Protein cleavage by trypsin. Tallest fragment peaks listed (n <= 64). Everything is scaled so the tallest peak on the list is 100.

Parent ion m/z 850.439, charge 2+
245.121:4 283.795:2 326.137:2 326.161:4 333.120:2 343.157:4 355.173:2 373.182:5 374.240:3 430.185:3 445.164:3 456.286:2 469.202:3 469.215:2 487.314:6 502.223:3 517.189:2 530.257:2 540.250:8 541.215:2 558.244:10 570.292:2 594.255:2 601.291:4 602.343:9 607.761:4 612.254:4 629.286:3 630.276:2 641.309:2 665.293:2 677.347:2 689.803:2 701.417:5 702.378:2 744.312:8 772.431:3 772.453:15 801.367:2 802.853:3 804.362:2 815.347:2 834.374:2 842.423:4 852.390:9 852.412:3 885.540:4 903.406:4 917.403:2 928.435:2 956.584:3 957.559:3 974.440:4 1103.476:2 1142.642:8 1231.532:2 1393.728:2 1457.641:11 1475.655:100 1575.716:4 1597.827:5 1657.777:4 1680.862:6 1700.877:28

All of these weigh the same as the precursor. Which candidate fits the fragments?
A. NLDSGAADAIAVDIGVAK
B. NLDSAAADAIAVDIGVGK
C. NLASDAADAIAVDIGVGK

Answer: A (NLDSGAADAIAVDIGVAK). Tally of matched b and y ions: 14 for A, 2 for B and 0 for C.

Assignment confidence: 99%
Assignments: {"y_4": 374.240, "y_6": 602.343, "y_7": 701.417, "y_8": 772.453, "y_9": 885.540, "y_10": 956.584, "y_12": 1142.642, "b_3": 343.157, "b_4": 430.185, "b_6": 558.244, "b_7": 629.286, "b_8": 744.312, "b_9": 815.347, "b_10": 928.435, "b_3-NH3": 326.137, "b_5-H2O": 469.202, "b_6-H2O": 540.250, "b_6-NH3": 541.215, "b_7-NH3": 612.254, "a_6": 530.257, "a_7": 601.291}